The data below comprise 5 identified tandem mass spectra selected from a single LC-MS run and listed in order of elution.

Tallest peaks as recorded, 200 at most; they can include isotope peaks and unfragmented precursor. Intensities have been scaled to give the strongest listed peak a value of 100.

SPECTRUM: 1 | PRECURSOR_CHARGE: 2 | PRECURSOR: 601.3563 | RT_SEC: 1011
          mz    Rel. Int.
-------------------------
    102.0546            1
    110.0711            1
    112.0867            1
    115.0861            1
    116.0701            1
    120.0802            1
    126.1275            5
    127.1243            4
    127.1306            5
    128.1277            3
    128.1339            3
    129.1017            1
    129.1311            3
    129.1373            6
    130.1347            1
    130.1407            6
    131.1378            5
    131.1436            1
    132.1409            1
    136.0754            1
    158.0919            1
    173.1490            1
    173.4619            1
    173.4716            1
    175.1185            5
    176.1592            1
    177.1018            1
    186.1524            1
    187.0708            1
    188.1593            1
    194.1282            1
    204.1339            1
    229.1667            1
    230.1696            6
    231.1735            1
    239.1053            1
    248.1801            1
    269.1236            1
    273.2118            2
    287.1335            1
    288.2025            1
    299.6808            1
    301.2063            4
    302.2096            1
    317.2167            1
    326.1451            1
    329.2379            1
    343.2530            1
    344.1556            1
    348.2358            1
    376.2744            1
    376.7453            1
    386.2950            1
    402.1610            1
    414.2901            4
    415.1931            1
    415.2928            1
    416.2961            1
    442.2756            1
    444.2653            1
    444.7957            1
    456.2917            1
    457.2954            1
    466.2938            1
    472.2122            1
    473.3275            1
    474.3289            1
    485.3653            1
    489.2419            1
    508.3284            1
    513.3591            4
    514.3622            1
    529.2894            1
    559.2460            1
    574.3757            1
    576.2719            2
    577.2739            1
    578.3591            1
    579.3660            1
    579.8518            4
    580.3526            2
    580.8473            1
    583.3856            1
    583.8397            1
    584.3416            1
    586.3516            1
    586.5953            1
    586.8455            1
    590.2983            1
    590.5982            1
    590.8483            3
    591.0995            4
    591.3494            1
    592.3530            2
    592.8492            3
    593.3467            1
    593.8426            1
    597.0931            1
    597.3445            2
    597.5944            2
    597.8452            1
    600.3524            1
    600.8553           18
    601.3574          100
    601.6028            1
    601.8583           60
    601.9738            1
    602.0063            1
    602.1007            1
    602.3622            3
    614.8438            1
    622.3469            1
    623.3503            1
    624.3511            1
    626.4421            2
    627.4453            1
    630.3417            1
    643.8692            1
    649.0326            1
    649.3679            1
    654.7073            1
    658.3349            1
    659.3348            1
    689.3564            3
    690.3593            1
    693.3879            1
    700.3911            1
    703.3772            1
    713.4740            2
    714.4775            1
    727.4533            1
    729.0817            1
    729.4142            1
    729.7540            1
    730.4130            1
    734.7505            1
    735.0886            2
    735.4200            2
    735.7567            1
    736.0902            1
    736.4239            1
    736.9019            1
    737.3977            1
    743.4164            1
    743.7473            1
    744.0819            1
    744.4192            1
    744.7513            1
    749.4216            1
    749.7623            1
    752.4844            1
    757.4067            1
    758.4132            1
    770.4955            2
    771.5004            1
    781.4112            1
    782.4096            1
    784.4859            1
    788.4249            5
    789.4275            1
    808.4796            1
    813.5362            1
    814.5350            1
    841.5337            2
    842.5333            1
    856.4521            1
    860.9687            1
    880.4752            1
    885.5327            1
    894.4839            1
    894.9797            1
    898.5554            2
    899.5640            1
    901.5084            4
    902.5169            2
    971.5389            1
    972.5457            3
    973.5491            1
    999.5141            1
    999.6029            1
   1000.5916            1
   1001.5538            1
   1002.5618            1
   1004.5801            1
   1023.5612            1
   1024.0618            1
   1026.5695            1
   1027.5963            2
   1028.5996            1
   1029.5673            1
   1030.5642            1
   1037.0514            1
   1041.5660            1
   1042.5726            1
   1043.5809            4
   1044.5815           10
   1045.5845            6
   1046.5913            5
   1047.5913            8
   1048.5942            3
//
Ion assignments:
mz,ion
175.12,y_1
489.24,y_5
576.27,y_6
689.36,y_7
788.42,y_8
901.51,y_9
301.21,b_1
414.29,b_2
513.36,b_3
626.44,b_4
713.47,b_5
770.50,b_6
841.53,b_7
898.56,b_8
1027.60,b_9
158.09,y_1-17
287.13,y_2-17
344.16,y_3-17
415.19,y_4-17
472.21,y_5-17
559.25,y_6-17
752.48,b_6-18
273.21,a_1
386.30,a_2
485.37,a_3
813.54,a_7
999.60,a_9
592.35,prec-18^2
592.85,prec-17^2
601.36,prec^2
102.05,imm(E)
112.09,imm(R-17)
230.17,cleaved tag
126.13,reporter ion
127.12,reporter ion
127.13,reporter ion
128.13,reporter ion
128.13,reporter ion
129.13,reporter ion
129.14,reporter ion
130.13,reporter ion
130.14,reporter ion
131.14,reporter ion
131.14,reporter ion
132.14,reporter ion iso1
231.17,cleaved tag iso1
302.21,b_1 iso1
415.29,b_2 iso1
514.36,b_3 iso1
577.27,y_6 iso1
593.35,prec-17^2 iso1
601.86,prec^2 iso1
627.45,b_4 iso1
690.36,y_7 iso1
714.48,b_5 iso1
771.50,b_6 iso1
789.43,y_8 iso1
814.54,a_7 iso1
842.53,b_7 iso1
899.56,b_8 iso1
902.52,y_9 iso1
1028.60,b_9 iso1
Proposed peptide: [TMT6plex]-AIVLSGAGER, very strong, 99%
Modified residues: a TMT 6/10/11-plex tag on the N-terminus | Monoisotopic mass: 1200.7029 Da

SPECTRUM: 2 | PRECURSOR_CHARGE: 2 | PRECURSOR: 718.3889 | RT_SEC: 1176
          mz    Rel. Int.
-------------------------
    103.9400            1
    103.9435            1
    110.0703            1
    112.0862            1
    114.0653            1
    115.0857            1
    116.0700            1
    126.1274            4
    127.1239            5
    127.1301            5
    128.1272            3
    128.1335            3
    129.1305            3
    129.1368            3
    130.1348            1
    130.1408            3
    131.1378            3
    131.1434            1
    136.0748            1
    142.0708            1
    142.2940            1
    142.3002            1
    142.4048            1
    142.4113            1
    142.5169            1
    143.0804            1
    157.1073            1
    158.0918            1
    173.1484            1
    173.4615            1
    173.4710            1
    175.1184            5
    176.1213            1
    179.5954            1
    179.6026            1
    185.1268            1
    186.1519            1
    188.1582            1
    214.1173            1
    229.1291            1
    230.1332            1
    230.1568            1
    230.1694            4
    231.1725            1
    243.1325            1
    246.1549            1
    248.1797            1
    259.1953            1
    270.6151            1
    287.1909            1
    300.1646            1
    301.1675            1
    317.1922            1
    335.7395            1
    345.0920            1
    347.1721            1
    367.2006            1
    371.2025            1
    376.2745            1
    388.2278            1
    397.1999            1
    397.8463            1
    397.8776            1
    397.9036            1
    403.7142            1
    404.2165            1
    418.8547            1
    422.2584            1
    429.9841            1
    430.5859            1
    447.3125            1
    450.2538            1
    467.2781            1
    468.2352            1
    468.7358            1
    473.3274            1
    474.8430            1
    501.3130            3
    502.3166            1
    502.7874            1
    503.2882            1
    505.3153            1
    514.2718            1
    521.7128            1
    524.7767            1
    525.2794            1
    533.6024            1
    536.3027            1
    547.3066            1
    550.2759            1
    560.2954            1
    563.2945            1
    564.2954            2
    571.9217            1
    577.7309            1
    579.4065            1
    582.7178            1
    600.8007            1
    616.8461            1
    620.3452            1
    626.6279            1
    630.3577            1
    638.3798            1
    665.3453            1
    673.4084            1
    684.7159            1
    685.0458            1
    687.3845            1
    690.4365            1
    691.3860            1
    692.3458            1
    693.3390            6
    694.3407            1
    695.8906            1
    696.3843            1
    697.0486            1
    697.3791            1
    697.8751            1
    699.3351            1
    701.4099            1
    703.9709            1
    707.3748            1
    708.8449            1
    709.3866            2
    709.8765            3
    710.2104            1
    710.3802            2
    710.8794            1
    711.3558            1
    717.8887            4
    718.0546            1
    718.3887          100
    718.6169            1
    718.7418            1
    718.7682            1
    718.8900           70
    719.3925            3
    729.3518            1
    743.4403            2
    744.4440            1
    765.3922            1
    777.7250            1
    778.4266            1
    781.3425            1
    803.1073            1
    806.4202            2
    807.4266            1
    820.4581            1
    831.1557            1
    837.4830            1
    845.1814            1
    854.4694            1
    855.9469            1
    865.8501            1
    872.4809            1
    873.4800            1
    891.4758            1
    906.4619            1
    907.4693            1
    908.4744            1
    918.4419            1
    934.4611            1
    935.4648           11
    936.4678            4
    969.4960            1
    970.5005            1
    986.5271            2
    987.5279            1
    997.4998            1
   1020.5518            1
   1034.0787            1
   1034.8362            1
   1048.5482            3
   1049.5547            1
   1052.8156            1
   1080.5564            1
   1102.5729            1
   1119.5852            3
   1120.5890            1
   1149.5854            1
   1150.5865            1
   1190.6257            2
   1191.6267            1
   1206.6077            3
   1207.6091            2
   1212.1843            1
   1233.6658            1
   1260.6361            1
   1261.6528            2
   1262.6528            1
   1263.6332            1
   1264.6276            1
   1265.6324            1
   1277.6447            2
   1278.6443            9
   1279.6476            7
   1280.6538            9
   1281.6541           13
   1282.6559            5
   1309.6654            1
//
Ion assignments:
mz,ion
175.12,y_1
246.15,y_2
317.19,y_3
388.23,y_4
501.31,y_5
630.36,y_6
743.44,y_7
872.48,y_8
986.53,y_9
1149.59,y_10
287.19,b_1
450.25,b_2
564.30,b_3
693.34,b_4
806.42,b_5
935.46,b_6
1048.55,b_7
1119.59,b_8
1190.63,b_9
1261.65,b_10
157.11,y_1-18
158.09,y_1-17
229.13,y_2-17
300.16,y_3-17
371.20,y_4-17
854.47,y_8-18
969.50,y_9-17
918.44,b_6-17
259.20,a_1
422.26,a_2
536.30,a_3
665.35,a_4
778.43,a_5
907.47,a_6
1020.55,a_7
1233.67,a_10
709.39,prec-18^2
709.88,prec-17^2
718.39,prec^2
115.09,AA-28 internal
143.08,AA internal
185.13,IA internal
214.12,AAA internal
243.13,EI internal
112.09,imm(R-17)
136.07,imm(Y)
230.17,cleaved tag
126.13,reporter ion
127.12,reporter ion
127.13,reporter ion
128.13,reporter ion
128.13,reporter ion
129.13,reporter ion
129.14,reporter ion
130.13,reporter ion
130.14,reporter ion
131.14,reporter ion
131.14,reporter ion
176.12,y_1 iso1
230.13,y_2-17 iso1
231.17,cleaved tag iso1
301.17,y_3-17 iso1
502.32,y_5 iso1
694.34,b_4 iso1
710.38,prec-17^2 iso1
710.88,prec-17^2 iso2
744.44,y_7 iso1
807.43,b_5 iso1
873.48,y_8 iso1
908.47,a_6 iso1
936.47,b_6 iso1
970.50,y_9-17 iso1
987.53,y_9 iso1
1049.55,b_7 iso1
1120.59,b_8 iso1
1150.59,y_10 iso1
1191.63,b_9 iso1
1262.65,b_10 iso1
Proposed peptide: [TMT6plex]-GYNEIEIAAAR, very strong, 99%
Modified residues: a TMT 6/10/11-plex tag on the N-terminus | Monoisotopic mass: 1434.7670 Da

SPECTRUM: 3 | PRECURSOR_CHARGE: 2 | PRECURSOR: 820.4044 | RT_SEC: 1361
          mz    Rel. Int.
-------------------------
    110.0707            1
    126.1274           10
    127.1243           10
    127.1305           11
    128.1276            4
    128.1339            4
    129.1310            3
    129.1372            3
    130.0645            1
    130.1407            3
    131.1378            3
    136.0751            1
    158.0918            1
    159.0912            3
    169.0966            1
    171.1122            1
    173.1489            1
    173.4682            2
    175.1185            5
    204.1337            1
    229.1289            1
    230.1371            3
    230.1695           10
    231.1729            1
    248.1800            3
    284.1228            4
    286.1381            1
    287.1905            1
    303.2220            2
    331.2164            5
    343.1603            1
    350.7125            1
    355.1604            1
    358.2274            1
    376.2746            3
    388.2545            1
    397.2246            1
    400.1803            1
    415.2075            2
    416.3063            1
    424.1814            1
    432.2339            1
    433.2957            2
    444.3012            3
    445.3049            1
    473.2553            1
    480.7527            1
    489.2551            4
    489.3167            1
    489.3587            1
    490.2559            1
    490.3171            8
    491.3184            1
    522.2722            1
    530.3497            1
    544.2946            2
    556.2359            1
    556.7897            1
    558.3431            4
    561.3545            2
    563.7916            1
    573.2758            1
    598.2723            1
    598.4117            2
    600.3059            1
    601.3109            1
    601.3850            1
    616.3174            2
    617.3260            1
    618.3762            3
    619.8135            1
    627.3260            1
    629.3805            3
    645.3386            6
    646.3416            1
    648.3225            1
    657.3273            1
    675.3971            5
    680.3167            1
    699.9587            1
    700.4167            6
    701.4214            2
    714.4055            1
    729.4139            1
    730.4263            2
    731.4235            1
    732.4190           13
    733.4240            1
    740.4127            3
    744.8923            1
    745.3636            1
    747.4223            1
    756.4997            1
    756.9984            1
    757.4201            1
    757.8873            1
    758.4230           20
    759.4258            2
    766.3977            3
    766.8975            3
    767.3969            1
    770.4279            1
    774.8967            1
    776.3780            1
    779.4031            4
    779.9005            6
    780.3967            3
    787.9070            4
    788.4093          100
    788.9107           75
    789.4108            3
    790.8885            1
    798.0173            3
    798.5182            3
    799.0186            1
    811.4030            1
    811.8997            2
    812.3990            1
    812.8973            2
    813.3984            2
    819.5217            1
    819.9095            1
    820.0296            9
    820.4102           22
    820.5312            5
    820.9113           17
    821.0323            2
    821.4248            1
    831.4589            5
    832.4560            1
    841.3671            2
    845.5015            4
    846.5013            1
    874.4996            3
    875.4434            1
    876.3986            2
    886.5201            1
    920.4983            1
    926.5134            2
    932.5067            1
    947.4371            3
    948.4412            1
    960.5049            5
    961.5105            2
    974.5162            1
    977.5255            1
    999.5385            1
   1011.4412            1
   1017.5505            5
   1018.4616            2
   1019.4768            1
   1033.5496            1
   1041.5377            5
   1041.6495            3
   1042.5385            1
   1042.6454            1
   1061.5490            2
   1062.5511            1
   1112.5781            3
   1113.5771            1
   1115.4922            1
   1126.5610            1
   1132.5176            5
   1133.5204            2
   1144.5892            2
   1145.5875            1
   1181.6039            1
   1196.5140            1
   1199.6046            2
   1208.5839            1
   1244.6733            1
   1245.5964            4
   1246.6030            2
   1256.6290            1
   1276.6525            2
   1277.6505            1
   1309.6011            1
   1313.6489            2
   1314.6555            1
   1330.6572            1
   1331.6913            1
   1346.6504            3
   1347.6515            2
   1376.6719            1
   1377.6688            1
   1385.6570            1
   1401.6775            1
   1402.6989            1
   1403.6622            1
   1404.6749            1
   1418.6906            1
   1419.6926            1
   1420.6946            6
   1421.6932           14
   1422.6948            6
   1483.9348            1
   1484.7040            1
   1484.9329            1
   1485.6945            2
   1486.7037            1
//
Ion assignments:
mz,ion
175.12,y_1
432.23,y_3
680.32,y_5
1011.44,y_8
1196.51,y_10
1309.60,y_11
331.22,b_1
444.30,b_2
558.34,b_3
629.38,b_4
700.42,b_5
831.46,b_6
960.50,b_7
1061.55,b_8
1208.58,b_9
158.09,y_1-17
229.13,y_2-17
415.21,y_3-17
616.32,y_5-64
745.36,y_6-64
876.40,y_7-64
947.44,y_8-64
1132.52,y_10-64
1245.60,y_11-64
1144.59,b_9-64
1330.66,b_10-64
303.22,a_1
416.31,a_2
530.35,a_3
601.39,a_4
932.51,a_7
1033.55,a_8
788.41,prec-64^2
811.40,prec-18^2
811.90,prec-17^2
820.41,prec^2
159.09,imm(W)
230.17,cleaved tag
126.13,reporter ion
127.12,reporter ion
127.13,reporter ion
128.13,reporter ion
128.13,reporter ion
129.13,reporter ion
129.14,reporter ion
130.14,reporter ion
131.14,reporter ion
231.17,cleaved tag iso1
445.30,b_2 iso1
617.33,y_5-64 iso1
701.42,b_5 iso1
788.91,prec-64^2 iso1
789.41,prec-64^2 iso2
812.40,prec-17^2 iso1
820.91,prec^2 iso1
832.46,b_6 iso1
948.44,y_8-64 iso1
961.51,b_7 iso1
1062.55,b_8 iso1
1133.52,y_10-64 iso1
1145.59,b_9-64 iso1
1246.60,y_11-64 iso1
Proposed peptide: [TMT6plex]-TINAAMETM[Oxidation]WAR, strong, 90%
Modified residues: a TMT 6/10/11-plex tag on the N-terminus and oxidation on M9 | Monoisotopic mass: 1638.8061 Da

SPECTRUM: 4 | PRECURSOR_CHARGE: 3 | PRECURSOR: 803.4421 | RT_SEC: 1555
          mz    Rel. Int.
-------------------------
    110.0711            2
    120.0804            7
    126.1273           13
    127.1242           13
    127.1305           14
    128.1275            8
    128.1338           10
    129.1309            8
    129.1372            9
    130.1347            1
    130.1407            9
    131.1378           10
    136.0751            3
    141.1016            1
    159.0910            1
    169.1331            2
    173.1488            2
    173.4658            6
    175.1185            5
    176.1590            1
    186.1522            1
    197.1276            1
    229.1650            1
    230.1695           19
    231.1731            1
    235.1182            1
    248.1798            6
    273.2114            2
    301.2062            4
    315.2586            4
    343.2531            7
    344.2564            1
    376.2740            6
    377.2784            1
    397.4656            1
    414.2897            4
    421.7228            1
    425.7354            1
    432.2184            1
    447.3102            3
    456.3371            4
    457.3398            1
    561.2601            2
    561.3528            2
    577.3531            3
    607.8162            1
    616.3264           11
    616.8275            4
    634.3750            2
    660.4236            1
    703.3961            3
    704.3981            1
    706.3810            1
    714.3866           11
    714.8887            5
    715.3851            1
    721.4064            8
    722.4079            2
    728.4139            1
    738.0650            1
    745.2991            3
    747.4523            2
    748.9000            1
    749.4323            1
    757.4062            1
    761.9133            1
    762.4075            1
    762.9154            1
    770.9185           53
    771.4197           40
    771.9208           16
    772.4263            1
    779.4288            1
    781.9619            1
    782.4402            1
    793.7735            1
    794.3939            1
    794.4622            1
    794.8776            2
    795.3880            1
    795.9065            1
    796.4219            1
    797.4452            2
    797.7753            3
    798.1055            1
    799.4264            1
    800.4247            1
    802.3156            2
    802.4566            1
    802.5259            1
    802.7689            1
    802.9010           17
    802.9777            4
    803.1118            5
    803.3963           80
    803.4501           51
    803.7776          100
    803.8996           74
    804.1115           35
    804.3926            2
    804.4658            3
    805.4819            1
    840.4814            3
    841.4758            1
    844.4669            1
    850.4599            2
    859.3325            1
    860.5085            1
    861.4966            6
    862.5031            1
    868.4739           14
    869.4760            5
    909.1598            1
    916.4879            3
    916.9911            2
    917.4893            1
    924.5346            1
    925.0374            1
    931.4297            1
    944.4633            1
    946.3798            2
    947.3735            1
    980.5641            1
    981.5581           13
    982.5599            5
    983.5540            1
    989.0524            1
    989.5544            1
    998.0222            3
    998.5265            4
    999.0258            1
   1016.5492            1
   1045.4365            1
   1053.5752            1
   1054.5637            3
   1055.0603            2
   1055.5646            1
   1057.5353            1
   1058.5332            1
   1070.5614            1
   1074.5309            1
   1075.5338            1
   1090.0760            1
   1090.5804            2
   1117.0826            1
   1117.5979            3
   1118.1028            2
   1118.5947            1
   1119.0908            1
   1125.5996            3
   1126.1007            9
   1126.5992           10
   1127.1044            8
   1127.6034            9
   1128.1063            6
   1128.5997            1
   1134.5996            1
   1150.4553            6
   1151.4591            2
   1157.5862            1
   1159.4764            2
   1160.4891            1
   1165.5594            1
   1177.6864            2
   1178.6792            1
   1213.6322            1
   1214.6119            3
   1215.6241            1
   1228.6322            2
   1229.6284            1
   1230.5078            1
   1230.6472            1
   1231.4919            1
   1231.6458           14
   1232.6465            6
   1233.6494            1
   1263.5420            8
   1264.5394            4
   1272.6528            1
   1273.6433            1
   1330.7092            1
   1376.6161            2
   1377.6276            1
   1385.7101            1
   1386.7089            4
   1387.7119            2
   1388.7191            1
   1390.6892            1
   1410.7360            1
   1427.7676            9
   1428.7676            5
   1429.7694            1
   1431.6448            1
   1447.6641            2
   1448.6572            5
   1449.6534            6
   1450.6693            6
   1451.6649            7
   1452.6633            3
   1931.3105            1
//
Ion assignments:
mz,ion
175.12,y_1
432.22,y_3
561.26,y_4
1134.60,y_7
1231.65,y_8
616.33,y_8^2
1330.71,y_9
1427.77,y_10
714.39,y_10^2
844.47,y_12^2
916.49,y_14^2
998.02,y_15^2
1054.56,y_16^2
301.21,b_1
414.29,b_2
577.35,b_3
634.38,b_4
721.41,b_5
868.47,b_6
981.56,b_7
1177.69,b_9
924.53,b_13^2
989.05,b_14^2
1117.60,b_16^2
1213.63,y_8-18
1214.61,y_8-17
607.82,y_8-17^2
1410.74,y_10-17
703.40,b_5-18
850.46,b_6-18
273.21,a_1
840.48,a_6
797.45,prec-18^3
169.13,PV-28 internal
197.13,PV internal
120.08,imm(F)
136.08,imm(Y)
230.17,cleaved tag
126.13,reporter ion
127.12,reporter ion
127.13,reporter ion
128.13,reporter ion
128.13,reporter ion
129.13,reporter ion
129.14,reporter ion
130.13,reporter ion
130.14,reporter ion
131.14,reporter ion
231.17,cleaved tag iso1
616.83,y_8^2 iso1
704.40,b_5-18 iso1
714.89,y_10^2 iso1
715.39,y_10^2 iso2
722.41,b_5 iso1
797.78,prec-18^3 iso1
798.11,prec-18^3 iso2
869.48,b_6 iso1
916.99,y_14^2 iso1
917.49,y_14^2 iso2
925.04,b_13^2 iso1
982.56,b_7 iso1
989.55,b_14^2 iso1
998.53,y_15^2 iso1
999.03,y_15^2 iso2
1055.06,y_16^2 iso1
1055.56,y_16^2 iso2
1118.10,b_16^2 iso1
1118.59,b_16^2 iso2
1119.09,b_16^2 iso3
1215.62,y_8-17 iso1
1232.65,y_8 iso1
1233.65,y_8 iso2
1428.77,y_10 iso1
1429.77,y_10 iso2
Proposed peptide: [TMT6plex]-ALYGSFLPVPSK[TMT6plex]EEQER, very strong, 99%
Modified residues: a TMT 6/10/11-plex tag on the N-terminus and a TMT 6/10/11-plex tag on K12 | Monoisotopic mass: 2407.3153 Da

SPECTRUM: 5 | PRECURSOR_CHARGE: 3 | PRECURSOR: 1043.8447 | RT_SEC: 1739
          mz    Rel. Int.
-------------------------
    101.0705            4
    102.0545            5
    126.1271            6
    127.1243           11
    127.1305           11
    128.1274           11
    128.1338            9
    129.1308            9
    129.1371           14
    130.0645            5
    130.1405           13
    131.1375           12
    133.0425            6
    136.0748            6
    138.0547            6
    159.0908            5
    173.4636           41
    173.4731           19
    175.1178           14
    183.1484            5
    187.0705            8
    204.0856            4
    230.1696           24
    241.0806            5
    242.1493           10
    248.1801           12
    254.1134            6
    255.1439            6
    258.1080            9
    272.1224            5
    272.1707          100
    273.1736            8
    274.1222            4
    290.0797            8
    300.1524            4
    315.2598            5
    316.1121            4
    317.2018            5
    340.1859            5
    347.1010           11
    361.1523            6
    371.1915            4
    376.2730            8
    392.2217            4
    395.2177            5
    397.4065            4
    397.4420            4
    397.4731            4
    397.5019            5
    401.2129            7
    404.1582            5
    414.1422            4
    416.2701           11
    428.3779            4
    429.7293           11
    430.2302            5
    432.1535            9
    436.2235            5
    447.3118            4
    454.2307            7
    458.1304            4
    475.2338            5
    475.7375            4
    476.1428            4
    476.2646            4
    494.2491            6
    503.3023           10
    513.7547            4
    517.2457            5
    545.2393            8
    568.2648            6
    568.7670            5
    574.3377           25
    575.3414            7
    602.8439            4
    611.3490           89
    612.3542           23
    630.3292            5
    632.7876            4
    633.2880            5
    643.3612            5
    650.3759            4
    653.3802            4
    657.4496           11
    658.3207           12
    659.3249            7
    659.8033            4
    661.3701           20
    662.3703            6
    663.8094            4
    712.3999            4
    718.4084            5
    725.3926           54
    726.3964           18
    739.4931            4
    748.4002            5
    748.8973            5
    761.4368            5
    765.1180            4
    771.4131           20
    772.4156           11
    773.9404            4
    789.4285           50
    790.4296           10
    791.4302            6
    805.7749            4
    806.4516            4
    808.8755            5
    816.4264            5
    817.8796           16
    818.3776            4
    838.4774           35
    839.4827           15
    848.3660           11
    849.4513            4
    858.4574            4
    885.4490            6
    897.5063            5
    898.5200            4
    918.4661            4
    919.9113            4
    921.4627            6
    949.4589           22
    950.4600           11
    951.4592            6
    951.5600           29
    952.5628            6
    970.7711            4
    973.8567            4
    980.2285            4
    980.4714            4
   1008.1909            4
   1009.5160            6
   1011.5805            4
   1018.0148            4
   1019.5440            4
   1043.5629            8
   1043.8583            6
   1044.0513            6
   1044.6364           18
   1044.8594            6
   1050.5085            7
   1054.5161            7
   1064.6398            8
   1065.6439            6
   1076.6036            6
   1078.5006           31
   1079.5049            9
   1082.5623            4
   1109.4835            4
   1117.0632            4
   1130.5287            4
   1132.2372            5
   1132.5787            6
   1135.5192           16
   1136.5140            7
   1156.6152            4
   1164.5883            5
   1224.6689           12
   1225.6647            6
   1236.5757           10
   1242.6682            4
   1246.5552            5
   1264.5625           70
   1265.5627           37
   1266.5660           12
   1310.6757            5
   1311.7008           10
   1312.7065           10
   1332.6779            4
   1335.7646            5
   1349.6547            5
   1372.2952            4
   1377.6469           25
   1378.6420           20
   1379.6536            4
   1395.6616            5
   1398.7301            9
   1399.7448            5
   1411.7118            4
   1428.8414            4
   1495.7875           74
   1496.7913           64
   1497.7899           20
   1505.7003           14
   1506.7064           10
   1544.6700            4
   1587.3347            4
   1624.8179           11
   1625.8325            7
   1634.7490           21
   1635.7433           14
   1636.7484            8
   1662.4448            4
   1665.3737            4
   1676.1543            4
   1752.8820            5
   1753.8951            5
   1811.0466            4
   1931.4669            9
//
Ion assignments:
mz,ion
175.12,y_1
272.17,y_2
401.21,y_3
611.35,y_5
725.39,y_6
838.48,y_7
951.56,y_8
1064.64,y_9
1224.67,y_10
1311.70,y_11
1398.73,y_12
1495.79,y_13
748.40,y_13^2
1624.82,y_14
1752.88,y_15
317.20,b_1
416.27,b_2
503.30,b_3
574.34,b_4
661.37,b_5
789.43,b_6
949.46,b_7
1078.50,b_8
1135.52,b_9
1264.56,b_10
1377.65,b_11
1505.70,b_12
1634.75,b_13
255.14,y_2-17
1018.01,y_18-17^2
643.36,b_5-18
771.41,b_6-18
1246.56,b_10-18
761.44,a_6
921.46,a_7
1050.51,a_8
1236.58,a_10
1349.65,a_11
187.07,EG internal
242.15,IQ internal
254.11,PSS-18 internal
258.11,QE internal
272.12,PSS internal
274.12,C[Carbamidomethyl]L internal
290.08,C[Carbamidomethyl]E internal
300.15,GEI internal
316.11,EGE internal
340.19,PLE internal
347.10,C[Carbamidomethyl]EG internal
361.15,SC[Carbamidomethyl]L internal
371.19,EIQ internal
432.15,PSSC[Carbamidomethyl] internal
454.23,NPLE internal
476.14,C[Carbamidomethyl]EGE internal
545.24,PSSC[Carbamidomethyl]L internal
658.32,PSSC[Carbamidomethyl]LL internal
101.07,imm(Q)
102.05,imm(E)
133.04,imm(C(cam))
230.17,cleaved tag
126.13,reporter ion
127.12,reporter ion
127.13,reporter ion
128.13,reporter ion
128.13,reporter ion
129.13,reporter ion
129.14,reporter ion
130.14,reporter ion
131.14,reporter ion
273.17,y_2 iso1
575.34,b_4 iso1
612.35,y_5 iso1
659.32,PSSC[Carbamidomethyl]LL internal iso1
662.37,b_5 iso1
726.40,y_6 iso1
748.90,y_13^2 iso1
772.42,b_6-18 iso1
790.43,b_6 iso1
791.43,b_6 iso2
839.48,y_7 iso1
950.46,b_7 iso1
951.46,b_7 iso2
952.56,y_8 iso1
1065.64,y_9 iso1
1079.50,b_8 iso1
1136.51,b_9 iso1
1225.66,y_10 iso1
1265.56,b_10 iso1
1266.57,b_10 iso2
1312.71,y_11 iso1
1378.64,b_11 iso1
1379.65,b_11 iso2
1399.74,y_12 iso1
1496.79,y_13 iso1
1497.79,y_13 iso2
1506.71,b_12 iso1
1625.83,y_14 iso1
1635.74,b_13 iso1
1636.75,b_13 iso2
1753.90,y_15 iso1
Proposed peptide: [TMT6plex]-SVSASQC[Carbamidomethyl]EGEIQEPSSC[Carbamidomethyl]LLLNPLEPR, very strong, 99%
Modified residues: a TMT 6/10/11-plex tag on the N-terminus, carbamidomethylation on C7 and carbamidomethylation on C17 | Monoisotopic mass: 3128.5321 Da

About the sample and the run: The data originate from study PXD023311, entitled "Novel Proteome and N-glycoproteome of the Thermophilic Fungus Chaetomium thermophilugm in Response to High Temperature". Sample species: Thermochaetoides thermophila. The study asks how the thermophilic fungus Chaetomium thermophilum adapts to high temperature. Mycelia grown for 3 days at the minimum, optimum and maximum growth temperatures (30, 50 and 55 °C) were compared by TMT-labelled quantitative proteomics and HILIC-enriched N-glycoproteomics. The sample: strain: CGMCC 3.17990; material: mycelium; medium: CCM medium; time: 3 days growth; temperature: 30, 50 and 55 °C mixed in one TMT set; fraction: 11. Protein cleavage by trypsin. The instrument was Q Exactive Plus, and the fragmentation method was HCD.